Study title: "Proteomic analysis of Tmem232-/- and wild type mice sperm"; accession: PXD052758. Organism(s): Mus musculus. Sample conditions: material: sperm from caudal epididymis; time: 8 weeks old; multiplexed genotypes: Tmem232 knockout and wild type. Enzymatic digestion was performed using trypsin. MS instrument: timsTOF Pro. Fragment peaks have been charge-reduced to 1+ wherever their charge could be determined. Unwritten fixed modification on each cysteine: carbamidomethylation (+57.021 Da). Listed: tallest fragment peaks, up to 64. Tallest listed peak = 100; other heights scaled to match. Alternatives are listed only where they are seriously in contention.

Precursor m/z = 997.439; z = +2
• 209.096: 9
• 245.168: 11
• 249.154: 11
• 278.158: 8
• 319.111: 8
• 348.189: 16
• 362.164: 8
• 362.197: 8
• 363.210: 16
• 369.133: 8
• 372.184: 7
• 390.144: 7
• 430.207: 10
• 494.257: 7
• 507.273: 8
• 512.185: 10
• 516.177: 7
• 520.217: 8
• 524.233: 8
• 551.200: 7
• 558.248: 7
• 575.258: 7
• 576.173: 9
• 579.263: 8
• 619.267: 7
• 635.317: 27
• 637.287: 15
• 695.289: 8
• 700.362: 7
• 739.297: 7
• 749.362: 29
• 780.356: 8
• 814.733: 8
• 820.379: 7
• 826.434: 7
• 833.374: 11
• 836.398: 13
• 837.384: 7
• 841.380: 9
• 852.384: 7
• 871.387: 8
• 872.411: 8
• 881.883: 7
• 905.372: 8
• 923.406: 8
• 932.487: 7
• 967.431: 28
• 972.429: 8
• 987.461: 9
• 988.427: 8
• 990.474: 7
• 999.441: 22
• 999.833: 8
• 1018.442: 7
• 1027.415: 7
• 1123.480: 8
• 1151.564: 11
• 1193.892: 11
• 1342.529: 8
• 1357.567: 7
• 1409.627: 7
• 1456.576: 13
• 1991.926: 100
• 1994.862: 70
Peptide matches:
* YLASSDFNEMSNCITNK: 0.90
Modified residues: only the fixed ones
Molecular formula: C83H128N22O31S2
Monoisotopic mass: 1992.8557 Da
Share of listed intensity explained: 22%
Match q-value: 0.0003
Organism: Mus musculus
Observed mass: 1992.863 Da
Marked peaks: y3 = 362.197, y5 = 635.317, y6 = 749.362, y7 = 836.398, y8 = 967.431, y11 = 1357.567, b3 = 348.189, b6 = 637.287, b6-H2O = 619.267, b12-NH3 = 1342.529, precursor-H2O²⁺ = 988.427